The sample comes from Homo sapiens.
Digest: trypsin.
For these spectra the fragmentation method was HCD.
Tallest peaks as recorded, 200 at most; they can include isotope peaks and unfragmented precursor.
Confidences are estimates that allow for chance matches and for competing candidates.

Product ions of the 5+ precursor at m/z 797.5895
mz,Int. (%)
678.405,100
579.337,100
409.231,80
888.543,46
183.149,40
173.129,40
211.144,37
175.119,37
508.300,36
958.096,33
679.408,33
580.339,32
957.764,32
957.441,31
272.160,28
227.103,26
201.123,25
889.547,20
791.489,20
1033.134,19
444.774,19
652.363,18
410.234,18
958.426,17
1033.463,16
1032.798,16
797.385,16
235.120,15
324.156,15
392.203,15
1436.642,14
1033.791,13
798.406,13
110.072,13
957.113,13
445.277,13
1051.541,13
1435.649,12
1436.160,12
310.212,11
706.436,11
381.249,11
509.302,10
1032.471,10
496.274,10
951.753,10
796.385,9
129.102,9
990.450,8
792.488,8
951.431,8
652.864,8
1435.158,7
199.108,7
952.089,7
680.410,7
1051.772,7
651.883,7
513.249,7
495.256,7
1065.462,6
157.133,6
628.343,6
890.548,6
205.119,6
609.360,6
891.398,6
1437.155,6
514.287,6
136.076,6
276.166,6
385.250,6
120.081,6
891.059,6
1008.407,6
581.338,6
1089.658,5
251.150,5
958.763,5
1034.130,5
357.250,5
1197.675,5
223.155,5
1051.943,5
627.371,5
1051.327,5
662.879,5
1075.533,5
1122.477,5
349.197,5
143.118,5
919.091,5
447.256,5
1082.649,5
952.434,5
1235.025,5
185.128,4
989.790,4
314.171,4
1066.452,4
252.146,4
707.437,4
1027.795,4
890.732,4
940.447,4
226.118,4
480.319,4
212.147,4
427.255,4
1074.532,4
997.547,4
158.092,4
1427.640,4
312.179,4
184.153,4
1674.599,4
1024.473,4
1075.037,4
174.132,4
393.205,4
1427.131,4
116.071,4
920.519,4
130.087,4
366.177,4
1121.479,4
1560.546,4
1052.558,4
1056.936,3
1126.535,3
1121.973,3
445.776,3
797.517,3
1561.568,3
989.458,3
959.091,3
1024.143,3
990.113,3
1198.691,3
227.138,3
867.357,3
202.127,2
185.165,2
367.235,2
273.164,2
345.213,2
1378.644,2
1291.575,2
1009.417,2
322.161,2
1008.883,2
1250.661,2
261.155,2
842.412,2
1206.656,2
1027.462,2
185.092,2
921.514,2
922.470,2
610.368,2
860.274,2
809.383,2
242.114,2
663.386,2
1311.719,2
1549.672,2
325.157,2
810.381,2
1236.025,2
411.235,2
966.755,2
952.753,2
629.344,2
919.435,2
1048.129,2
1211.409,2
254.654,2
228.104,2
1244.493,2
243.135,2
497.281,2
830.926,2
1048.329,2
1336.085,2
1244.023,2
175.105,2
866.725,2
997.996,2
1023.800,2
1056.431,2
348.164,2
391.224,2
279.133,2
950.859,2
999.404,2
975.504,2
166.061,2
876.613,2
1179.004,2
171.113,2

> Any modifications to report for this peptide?
No reportable modification.

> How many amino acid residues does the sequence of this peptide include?
The peptide is 35 residues long.

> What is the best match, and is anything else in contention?
SLAIELLDKVNNPDHSTYHDFDDDDPEPLVAVPHR
Certainty: 99%

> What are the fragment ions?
[(110.07, "imm H"), (120.08, "imm F"), (136.08, "imm Y"), (143.12, "internal-VA-CO"), (157.13, "internal-LA-CO"), (158.09, "y1-NH3"), (171.11, "internal-VA"), (173.13, "a2"), (174.13, "a2 isotope"), (175.12, "y1"), (183.15, "internal-PL-CO"), (184.15, "internal-PL-CO isotope"), (185.13, "internal-LA"), (199.11, "internal-PE-CO"), (201.12, "b2"), (202.13, "b2 isotope"), (205.12, "y3^2"), (211.14, "internal-PL"), (212.15, "internal-PL isotope"), (227.10, "internal-PE"), (228.10, "internal-PE isotope"), (235.12, "internal-PH"), (243.14, "internal-IE"), (254.65, "y4^2"), (272.16, "b3"), (273.16, "b3 isotope"), (310.21, "internal-PLV"), (312.18, "y2"), (314.17, "internal-AIE"), (324.16, "internal-PEP"), (325.16, "internal-PEP isotope"), (367.24, "b4-H2O"), (381.25, "internal-PLVA"), (392.20, "y3-NH3"), (393.21, "y3-NH3 isotope"), (409.23, "y3"), (410.23, "y3 isotope"), (411.24, "y3 2nd isotope"), (427.26, "internal-LAIE"), (444.77, "y8^2"), (445.28, "y8^2 isotope"), (445.78, "y8^2 2nd isotope"), (480.32, "internal-PLVAV"), (496.27, "b5-H2O"), (497.28, "b5-H2O isotope"), (508.30, "y4"), (509.30, "y4 isotope"), (514.29, "b5"), (579.34, "y5"), (580.34, "y5 isotope"), (581.34, "y5 2nd isotope"), (609.36, "b6-H2O"), (610.37, "b6-H2O isotope"), (627.37, "b6"), (678.41, "y6"), (679.41, "y6 isotope"), (680.41, "y6 2nd isotope"), (791.49, "y7"), (792.49, "y7 isotope"), (888.54, "y8"), (889.55, "y8 isotope"), (890.55, "y8 2nd isotope"), (919.09, "b24^3"), (1074.53, "b19^2"), (1075.04, "b19^2 isotope"), (1075.53, "b19^2 2nd isotope"), (1082.65, "b10"), (1427.13, "b25-NH3^2"), (1427.64, "b25-NH3^2 isotope")]

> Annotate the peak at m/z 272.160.
The peak at m/z 272.160 is the ion b3, which here means the first 3 residues (SLA), charge 1+.

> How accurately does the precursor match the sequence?
The calculated m/z equals 797.5867; accordingly, the error equals +3.5 ppm.

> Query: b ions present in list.
b2, b3, b5, b6, b10, b19 and b24.

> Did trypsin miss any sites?
1 missed, following K9.